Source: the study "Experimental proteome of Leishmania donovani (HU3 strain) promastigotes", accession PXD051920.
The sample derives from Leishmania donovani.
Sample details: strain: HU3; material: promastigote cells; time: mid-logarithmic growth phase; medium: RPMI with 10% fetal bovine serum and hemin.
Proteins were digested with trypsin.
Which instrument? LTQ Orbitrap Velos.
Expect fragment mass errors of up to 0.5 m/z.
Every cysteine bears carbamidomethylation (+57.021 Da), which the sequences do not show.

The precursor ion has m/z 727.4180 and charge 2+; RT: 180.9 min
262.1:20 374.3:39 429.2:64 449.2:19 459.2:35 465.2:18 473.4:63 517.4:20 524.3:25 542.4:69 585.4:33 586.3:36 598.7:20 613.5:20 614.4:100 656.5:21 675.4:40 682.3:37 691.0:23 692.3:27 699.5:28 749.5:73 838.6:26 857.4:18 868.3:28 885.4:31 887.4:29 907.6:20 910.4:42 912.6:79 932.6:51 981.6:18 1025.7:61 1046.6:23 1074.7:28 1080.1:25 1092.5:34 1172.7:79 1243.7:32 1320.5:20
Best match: LPAFLYYLVAQR [confident, 99%]
Theoretical neutral mass: 1452.8129 Da | Mass error: +5.9 ppm | Explained intensity: 45% | Residues whose order the peaks leave open: L1-P2, A10-R12
Labelled peaks: y3 (374.3), y4 (473.4), y5 (586.3), y6 (749.5), y7 (912.6), y8 (1025.7), y9 (1172.7), y10 (1243.7), b4 (429.2), b5 (542.4), b7 (868.3), b8 (981.6), b5-H2O (524.3)